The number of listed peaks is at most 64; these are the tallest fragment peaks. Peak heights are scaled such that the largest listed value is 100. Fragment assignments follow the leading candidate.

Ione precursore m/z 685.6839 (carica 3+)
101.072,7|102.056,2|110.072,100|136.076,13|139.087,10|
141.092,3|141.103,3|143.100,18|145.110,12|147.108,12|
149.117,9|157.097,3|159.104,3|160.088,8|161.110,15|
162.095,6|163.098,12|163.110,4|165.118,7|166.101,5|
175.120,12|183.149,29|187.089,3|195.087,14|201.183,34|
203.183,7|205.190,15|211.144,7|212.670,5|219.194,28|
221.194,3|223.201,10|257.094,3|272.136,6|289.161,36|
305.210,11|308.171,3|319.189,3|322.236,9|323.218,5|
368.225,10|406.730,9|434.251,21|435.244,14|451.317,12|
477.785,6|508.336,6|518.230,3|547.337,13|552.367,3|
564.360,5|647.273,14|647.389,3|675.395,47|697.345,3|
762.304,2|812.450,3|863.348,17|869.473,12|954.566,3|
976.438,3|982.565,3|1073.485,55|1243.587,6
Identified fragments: 175.120 [y1]; 289.161 [y2]; 518.230 [y4]; 647.273 [y5]; 762.304 [y6]; 863.348 [y7]; 976.438 [y8]; 1073.485 [y9]; 1243.587 [y11]; 434.251 [b1]; 547.337 [b2]; 675.395 [b3]; 812.450 [b4]; 406.730 [b4++]; 869.473 [b5]; 435.244 [b5++]; 982.565 [b6]; 647.389 [b9++]; 272.136 [y2-NH3]; 954.566 [a6]; 183.149 [int IP-CO]; 195.087 [int HG]; 211.144 [int IP]; 308.171 [int HGI]; 101.072 [immonium Q]; 102.056 [immonium E]; 110.072 [immonium H]; 305.210 [cleaved tag]
Hits:
1. (+304.21)-ELQHGIPITDENDNR - 0.99
Formula: C79[13C]7H139N26[15N]O31; Error: -1.8 ppm; Explained intensity: 59%; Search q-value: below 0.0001; Measured neutral mass: 2054.030 Da

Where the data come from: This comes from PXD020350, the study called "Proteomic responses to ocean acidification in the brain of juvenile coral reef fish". Origin (species): Acanthochromis polyacanthus. Conditions of this sample: material: whole brain; time: juvenile, 5 weeks old; extract: protein, tryptic peptides, SCX fractionated; mixed channels: control and elevated CO2 (short-term, long-term, inter-generational) for sensitive and tolerant parental phenotypes. Enzymatic digestion was performed using trypsin. The instrument in this experiment was Q Exactive HF.